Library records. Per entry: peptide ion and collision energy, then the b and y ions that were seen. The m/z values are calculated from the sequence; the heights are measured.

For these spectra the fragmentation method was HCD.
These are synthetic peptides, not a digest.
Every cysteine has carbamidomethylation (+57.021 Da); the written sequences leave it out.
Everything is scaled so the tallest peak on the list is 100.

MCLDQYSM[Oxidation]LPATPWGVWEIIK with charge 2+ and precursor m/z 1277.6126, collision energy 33
peak 147.113 I=19 y(1)+
peak 260.197 I=19 y(2)+
peak 373.281 I=21 y(3)+
peak 502.324 I=19 y(4)+
peak 688.403 I=55 y(5)+
peak 787.471 I=11 y(6)+
peak 811.311 I=5 b(6)+
peak 844.493 I=26 y(7)+
peak 1030.572 I=5 y(8)+
peak 1127.625 I=97 y(9)+
peak 1228.672 I=19 y(10)+
peak 1299.710 I=5 y(11)+
peak 1396.762 I=100 y(12)+
peak 1509.846 I=17 y(13)+
peak 1743.914 I=6 y(15)+

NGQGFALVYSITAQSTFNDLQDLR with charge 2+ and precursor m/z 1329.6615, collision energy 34
peak 175.119 I=59 y(1)+
peak 288.203 I=100 y(2)+
peak 644.373 I=39 y(5)+
peak 1208.591 I=29 y(10)+
peak 1336.649 I=21 y(11)+
peak 1407.686 I=29 y(12)+
peak 1508.734 I=56 y(13)+
peak 1708.850 I=44 y(15)+
peak 1871.913 I=41 y(16)+
peak 1970.982 I=26 y(17)+

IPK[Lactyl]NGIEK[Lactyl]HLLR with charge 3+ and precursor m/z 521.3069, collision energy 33
peak 175.119 I=44 y(1)+
peak 211.144 I=9 b(2)+
peak 269.677 I=38 y(4)++
peak 288.203 I=39 y(2)+
peak 291.666 I=1 b(5)++
peak 369.735 I=43 y(5)++
peak 401.287 I=77 y(3)+
peak 411.260 I=11 b(3)+
peak 434.256 I=11 y(6)++
peak 490.798 I=3 y(7)++
peak 519.309 I=20 y(8)++
peak 538.346 I=100 y(4)+
peak 576.330 I=40 y(9)++
peak 581.317 I=11 b(9)++
peak 582.325 I=31 b(5)+
peak 637.859 I=4 b(10)++
peak 676.388 I=50 y(10)++
peak 695.409 I=5 b(6)+
peak 724.915 I=96 y(11)++
peak 738.462 I=46 y(5)+
peak 824.451 I=7 b(7)+
peak 867.505 I=75 y(6)+
peak 980.589 I=11 y(7)+
peak 1024.567 I=2 b(8)+
peak 1037.610 I=39 y(8)+
peak 1151.653 I=63 y(9)+
peak 1161.626 I=4 b(9)+
peak 1274.710 I=3 b(10)+
peak 1351.769 I=9 y(10)+

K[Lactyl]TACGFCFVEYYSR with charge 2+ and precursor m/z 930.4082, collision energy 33
peak 175.119 I=100 y(1)+
peak 302.171 I=33 b(2)+
peak 373.208 I=30 b(3)+
peak 425.214 I=25 y(3)+
peak 588.278 I=28 y(4)+
peak 717.320 I=22 y(5)+
peak 963.457 I=17 y(7)+
peak 1327.578 I=18 y(10)+

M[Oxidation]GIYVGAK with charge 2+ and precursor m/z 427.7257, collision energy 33
peak 147.113 I=69 y(1)+
peak 205.064 I=26 b(2)+
peak 218.150 I=25 y(2)+
peak 269.155 I=2 y(5)++
peak 275.171 I=96 y(3)+
peak 318.148 I=34 b(3)+
peak 354.208 I=6 y(7)++
peak 374.240 I=52 y(4)+
peak 481.212 I=2 b(4)+
peak 537.303 I=100 y(5)+
peak 650.387 I=16 y(6)+
peak 707.409 I=27 y(7)+
peak 708.339 I=16 b(7)+

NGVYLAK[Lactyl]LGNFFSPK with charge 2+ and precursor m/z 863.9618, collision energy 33
peak 136.074 I=37 imm(Y)
peak 147.113 I=16 y(1)+
peak 172.072 I=2 b(2)+
peak 244.166 I=64 y(2)+
peak 331.198 I=53 y(3)+
peak 478.266 I=19 y(4)+
peak 555.303 I=2 y(9)++
peak 590.822 I=1 y(10)++
peak 625.332 I=15 b(11)++
peak 625.334 I=15 y(5)+
peak 739.377 I=14 y(6)+
peak 796.399 I=84 y(7)+
peak 909.483 I=79 y(8)+
peak 931.525 I=1 b(8)+
peak 1109.599 I=64 y(9)+
peak 1180.636 I=100 y(10)+
peak 1293.720 I=38 y(11)+
peak 1456.783 I=13 y(12)+

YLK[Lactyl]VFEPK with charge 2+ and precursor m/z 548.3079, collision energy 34
peak 147.113 I=40 y(1)+
peak 244.166 I=100 y(2)+
peak 277.155 I=17 b(2)+
peak 373.208 I=8 y(3)+
peak 410.234 I=5 y(6)++
peak 477.271 I=28 b(3)+
peak 520.277 I=28 y(4)+
peak 619.345 I=33 y(5)+
peak 819.461 I=72 y(6)+
peak 932.545 I=19 y(7)+

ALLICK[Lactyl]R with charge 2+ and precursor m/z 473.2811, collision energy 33
peak 175.119 I=58 y(1)+
peak 185.128 I=100 b(2)+
peak 298.213 I=27 b(3)+
peak 375.235 I=20 y(2)+

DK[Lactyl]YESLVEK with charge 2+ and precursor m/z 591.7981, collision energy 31
peak 147.113 I=21 y(1)+
peak 276.155 I=20 y(2)+
peak 316.150 I=63 b(2)+
peak 375.224 I=18 y(3)+
peak 454.224 I=1 b(7)++
peak 479.214 I=13 b(3)+
peak 488.308 I=8 y(4)+
peak 518.745 I=1 b(8)++
peak 534.285 I=8 y(8)++
peak 575.340 I=23 y(5)+
peak 608.256 I=2 b(4)+
peak 695.288 I=2 b(5)+
peak 704.383 I=37 y(6)+
peak 808.372 I=2 b(6)+
peak 867.446 I=100 y(7)+
peak 907.441 I=1 b(7)+
peak 1067.562 I=1 y(8)+

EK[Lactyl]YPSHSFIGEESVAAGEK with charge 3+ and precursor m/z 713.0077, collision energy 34
peak 147.113 I=18 y(1)+
peak 276.155 I=4 y(2)+
peak 330.166 I=39 b(2)+
peak 333.177 I=34 y(3)+
peak 339.161 I=4 b(5)++
peak 404.214 I=43 y(4)+
peak 407.690 I=2 b(6)++
peak 451.206 I=8 b(7)++
peak 475.251 I=59 y(5)+
peak 493.229 I=11 b(3)+
peak 524.740 I=3 b(8)++
peak 574.320 I=20 y(6)+
peak 590.282 I=2 b(4)+
peak 661.352 I=44 y(7)+
peak 674.314 I=4 b(11)++
peak 730.854 I=11 y(14)++
peak 774.370 I=3 y(15)++
peak 790.394 I=35 y(8)+
peak 814.373 I=13 b(6)+
peak 822.897 I=19 y(16)++
peak 901.405 I=9 b(7)+
peak 904.429 I=21 y(17)++
peak 919.437 I=15 y(9)+
peak 976.458 I=100 y(10)+
peak 1048.473 I=6 b(8)+
peak 1089.542 I=31 y(11)+
peak 1161.557 I=3 b(9)+
peak 1218.579 I=4 b(10)+
peak 1236.611 I=15 y(12)+
peak 1323.643 I=22 y(13)+
peak 1547.734 I=5 y(15)+

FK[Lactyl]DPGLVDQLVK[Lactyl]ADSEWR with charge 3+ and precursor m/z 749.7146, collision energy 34
peak 175.119 I=40 y(1)+
peak 348.192 I=14 b(2)+
peak 361.198 I=28 y(2)+
peak 415.226 I=5 b(7)++
peak 463.219 I=16 b(3)+
peak 577.273 I=37 y(4)+
peak 617.293 I=14 b(5)+
peak 692.300 I=33 y(5)+
peak 730.377 I=75 b(6)+
peak 763.337 I=70 y(6)+
peak 829.445 I=32 b(7)+
peak 944.472 I=8 b(8)+
peak 963.453 I=100 y(7)+
peak 1062.521 I=70 y(8)+
peak 1072.531 I=21 b(9)+
peak 1175.605 I=16 y(9)+
peak 1185.615 I=11 b(10)+

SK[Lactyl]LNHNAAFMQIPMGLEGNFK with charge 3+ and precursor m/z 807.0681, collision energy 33
peak 147.113 I=15 y(1)+
peak 201.123 I=6 b(3)++
peak 288.155 I=5 b(2)+
peak 294.181 I=10 y(2)+
peak 408.224 I=6 y(3)+
peak 419.214 I=7 b(7)++
peak 448.221 I=5 y(8)++
peak 454.733 I=11 b(8)++
peak 465.246 I=21 y(4)+
peak 496.747 I=19 y(9)++
peak 528.267 I=11 b(9)++
peak 553.289 I=4 y(10)++
peak 594.288 I=18 y(5)+
peak 657.817 I=5 b(11)++
peak 707.372 I=6 y(6)+
peak 764.394 I=32 y(7)+
peak 766.384 I=13 b(6)+
peak 837.421 I=17 b(7)+
peak 895.434 I=22 y(8)+
peak 908.458 I=57 b(8)+
peak 992.487 I=100 y(9)+
peak 1055.527 I=49 b(9)+
peak 1105.571 I=7 y(10)+
peak 1186.567 I=21 b(10)+
peak 1314.626 I=16 b(11)+
peak 1364.670 I=5 y(12)+
peak 1427.710 I=6 b(12)+

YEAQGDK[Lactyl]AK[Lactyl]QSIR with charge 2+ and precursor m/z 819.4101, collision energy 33
peak 175.119 I=21 y(1)+
peak 288.203 I=7 y(2)+
peak 293.113 I=49 b(2)+
peak 364.150 I=14 b(3)+
peak 375.235 I=22 y(3)+
peak 487.785 I=1 y(7)++
peak 492.209 I=2 b(4)+
peak 503.294 I=24 y(4)+
peak 549.230 I=1 b(5)+
peak 637.839 I=3 y(10)++
peak 664.257 I=1 b(6)+
peak 673.357 I=3 y(11)++
peak 703.410 I=31 y(5)+
peak 774.447 I=43 y(6)+
peak 935.411 I=1 b(8)+
peak 974.563 I=30 y(7)+
peak 1089.590 I=20 y(8)+
peak 1135.527 I=2 b(9)+
peak 1146.611 I=100 y(9)+
peak 1274.670 I=22 y(10)+
peak 1345.707 I=32 y(11)+
peak 1474.750 I=3 y(12)+

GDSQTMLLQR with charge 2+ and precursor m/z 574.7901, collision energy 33
peak 173.056 I=9 b(2)+
peak 175.119 I=100 y(1)+
peak 260.088 I=5 b(3)+
peak 303.178 I=29 y(2)+
peak 416.262 I=48 y(3)+
peak 529.346 I=36 y(4)+
peak 660.386 I=50 y(5)+
peak 761.434 I=87 y(6)+
peak 889.492 I=8 y(7)+
peak 976.524 I=7 y(8)+